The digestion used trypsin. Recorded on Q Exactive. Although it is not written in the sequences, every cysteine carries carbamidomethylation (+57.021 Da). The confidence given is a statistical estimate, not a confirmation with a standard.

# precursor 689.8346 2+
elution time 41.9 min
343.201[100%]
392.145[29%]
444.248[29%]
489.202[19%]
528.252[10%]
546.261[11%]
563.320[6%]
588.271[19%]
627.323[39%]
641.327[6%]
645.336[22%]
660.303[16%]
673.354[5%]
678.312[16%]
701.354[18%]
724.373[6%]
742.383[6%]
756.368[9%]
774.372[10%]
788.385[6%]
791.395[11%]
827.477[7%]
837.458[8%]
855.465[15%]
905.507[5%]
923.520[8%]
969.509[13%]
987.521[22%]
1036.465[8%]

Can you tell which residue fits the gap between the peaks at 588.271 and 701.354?
Taking the difference yields 113.083, in agreement with leucine or isoleucine (L/I), residue mass 113.084.

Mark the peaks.
343.20 is y3, 392.15 is b3, 444.25 is y4, 489.20 is b4, 588.27 is b5, 660.30 is y6-H2O, 673.35 is a6, 678.31 is y6, 701.35 is b6, 774.37 is y7-NH3, 788.39 is b7, 791.40 is y7, 923.52 is y9-CH4SO, 969.51 is y9-H2O, 987.52 is y9, 1036.47 is b9

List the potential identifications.
DFEPVLSM(ox)TPLN [99%]

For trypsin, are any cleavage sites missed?
No missed cleavages.

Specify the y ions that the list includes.
y3, y4, y6, y7 and y9.

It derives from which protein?
Photosystem II CP43 reaction center protein (psbC, P56778), residues 462 to 473.